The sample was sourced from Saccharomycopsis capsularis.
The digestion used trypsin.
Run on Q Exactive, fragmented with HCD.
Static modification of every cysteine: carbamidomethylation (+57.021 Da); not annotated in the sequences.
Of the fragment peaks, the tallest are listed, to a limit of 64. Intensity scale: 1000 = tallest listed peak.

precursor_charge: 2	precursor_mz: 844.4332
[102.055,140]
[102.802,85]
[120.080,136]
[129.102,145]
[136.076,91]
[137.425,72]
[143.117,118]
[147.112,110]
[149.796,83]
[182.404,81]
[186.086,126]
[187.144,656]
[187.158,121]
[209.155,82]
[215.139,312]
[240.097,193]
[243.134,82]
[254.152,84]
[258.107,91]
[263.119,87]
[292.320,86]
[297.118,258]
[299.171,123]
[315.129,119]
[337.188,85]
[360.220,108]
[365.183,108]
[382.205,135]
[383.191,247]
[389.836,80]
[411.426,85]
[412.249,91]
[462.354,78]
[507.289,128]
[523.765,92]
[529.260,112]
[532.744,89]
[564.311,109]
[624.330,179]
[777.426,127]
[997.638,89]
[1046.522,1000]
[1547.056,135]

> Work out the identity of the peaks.
immonium E 102.055, immonium F 120.080, y1-H2O 129.102, y1 147.112, internal QG 186.086, a2 187.144, b2 215.139, internal EQ-H2O 240.097, internal LE 243.134, internal EQ 258.107, internal EQG-H2O 297.118, internal QGL 299.171, internal EQG 315.129, y3 360.220, internal LPGD 383.191, y4 507.289, y10++ 523.765, b5 529.260, y5 564.311, b6-H2O 624.330, y7 777.426, y10 1046.522

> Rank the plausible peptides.
TLEQGLPGDNVGFNVK
Conf.: 0.99